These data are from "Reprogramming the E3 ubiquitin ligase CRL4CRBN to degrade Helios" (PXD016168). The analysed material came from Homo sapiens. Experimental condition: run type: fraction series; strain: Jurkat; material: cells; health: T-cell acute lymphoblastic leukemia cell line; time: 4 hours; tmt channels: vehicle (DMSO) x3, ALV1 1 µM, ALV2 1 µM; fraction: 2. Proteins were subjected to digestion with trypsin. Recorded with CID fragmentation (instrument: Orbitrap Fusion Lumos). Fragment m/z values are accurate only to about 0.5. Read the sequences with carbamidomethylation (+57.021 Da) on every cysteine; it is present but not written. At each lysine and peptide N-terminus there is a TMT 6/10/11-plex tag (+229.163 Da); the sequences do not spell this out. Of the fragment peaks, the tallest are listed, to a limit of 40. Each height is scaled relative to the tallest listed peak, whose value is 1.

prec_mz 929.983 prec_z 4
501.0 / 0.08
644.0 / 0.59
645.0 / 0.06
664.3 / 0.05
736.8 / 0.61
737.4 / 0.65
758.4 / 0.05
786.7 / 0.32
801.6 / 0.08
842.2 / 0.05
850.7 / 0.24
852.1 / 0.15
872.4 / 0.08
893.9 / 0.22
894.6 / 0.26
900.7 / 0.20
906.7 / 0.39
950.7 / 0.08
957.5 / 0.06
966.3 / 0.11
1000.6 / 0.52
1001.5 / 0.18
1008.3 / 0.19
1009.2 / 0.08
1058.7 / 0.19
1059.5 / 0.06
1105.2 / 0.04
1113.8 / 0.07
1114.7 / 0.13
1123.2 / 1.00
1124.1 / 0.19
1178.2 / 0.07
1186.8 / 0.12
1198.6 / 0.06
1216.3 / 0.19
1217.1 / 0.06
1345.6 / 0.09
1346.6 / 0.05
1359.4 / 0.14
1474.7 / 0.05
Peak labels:
ion	m/z
y9^2	644.0
y10^2	736.8
y11^2	786.7
y12^2	850.7
y13^2	893.9
y14^2	950.7
y15^2	1008.3
y16^2	1058.7
y18^2	1186.8
y21^2	1359.4
y21^3	906.7
b6	758.4
b7	872.4
b8	1000.6
b10	1198.6
b11	1345.6
b13^2	801.6
b14^2	852.1
b16^2	966.3
b19^2	1123.2
b20^2	1216.3
b8^2 or b3	501.0
b8 M+1	1001.5
b11 M+1	1346.6
Rank 1: LGTSGLNQPTFQQTDLSQVWPEANQHFSK [0.99]
PTMs: only the fixed ones
Monoisotopic mass: 3715.9000 Da
Explained intensity: 73%
Bonds covered: 13 of 28
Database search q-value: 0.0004
Source protein: Isoform 2 of CCR4-NOT transcription complex subunit 1 (CNOT1, A5YKK6-2)
Residues: 809-837
Organism: Homo sapiens
Precursor neutral mass: 3715.903 Da
Order taken from the database: L1-L6, P9-T10, P21-K29